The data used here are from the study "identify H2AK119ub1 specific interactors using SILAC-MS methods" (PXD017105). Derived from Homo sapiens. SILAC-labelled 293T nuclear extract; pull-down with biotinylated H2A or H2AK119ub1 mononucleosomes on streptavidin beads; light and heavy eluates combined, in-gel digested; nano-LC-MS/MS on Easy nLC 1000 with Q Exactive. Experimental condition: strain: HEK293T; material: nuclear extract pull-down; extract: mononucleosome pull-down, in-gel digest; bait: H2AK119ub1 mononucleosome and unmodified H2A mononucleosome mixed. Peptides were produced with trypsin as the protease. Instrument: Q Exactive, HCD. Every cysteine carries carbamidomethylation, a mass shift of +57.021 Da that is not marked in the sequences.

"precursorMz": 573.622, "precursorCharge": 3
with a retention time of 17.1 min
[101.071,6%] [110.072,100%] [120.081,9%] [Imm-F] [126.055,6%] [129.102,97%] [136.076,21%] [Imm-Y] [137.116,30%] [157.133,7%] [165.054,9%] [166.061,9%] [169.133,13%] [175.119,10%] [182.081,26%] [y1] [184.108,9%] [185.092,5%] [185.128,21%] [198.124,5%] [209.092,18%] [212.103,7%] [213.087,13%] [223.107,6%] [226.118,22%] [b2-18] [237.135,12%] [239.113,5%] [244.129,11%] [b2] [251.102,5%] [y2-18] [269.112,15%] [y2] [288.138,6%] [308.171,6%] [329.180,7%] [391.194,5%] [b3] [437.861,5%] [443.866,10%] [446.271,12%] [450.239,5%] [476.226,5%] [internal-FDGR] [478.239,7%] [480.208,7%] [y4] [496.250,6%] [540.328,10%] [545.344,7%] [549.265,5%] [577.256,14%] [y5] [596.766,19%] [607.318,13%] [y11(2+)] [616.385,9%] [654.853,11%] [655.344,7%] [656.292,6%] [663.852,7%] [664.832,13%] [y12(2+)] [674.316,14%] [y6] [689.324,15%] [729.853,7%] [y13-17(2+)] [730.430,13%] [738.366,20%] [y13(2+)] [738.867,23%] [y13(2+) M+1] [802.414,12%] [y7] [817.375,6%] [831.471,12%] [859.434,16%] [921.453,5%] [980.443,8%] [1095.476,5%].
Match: DKFDGRPTKPPPNSY
Conf.: near certain
Alternative assignments: none found
Modifications: none; Calculated monoisotopic mass: 1717.8424 Da; Cleavages seen: 9 of 14; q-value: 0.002; Protein match: Nucleolar transcription factor 1 (UBTF, P17480); Protein positions: 291-305; Measured neutral mass: 1717.844 Da; Cleavage: one end was not made by the enzyme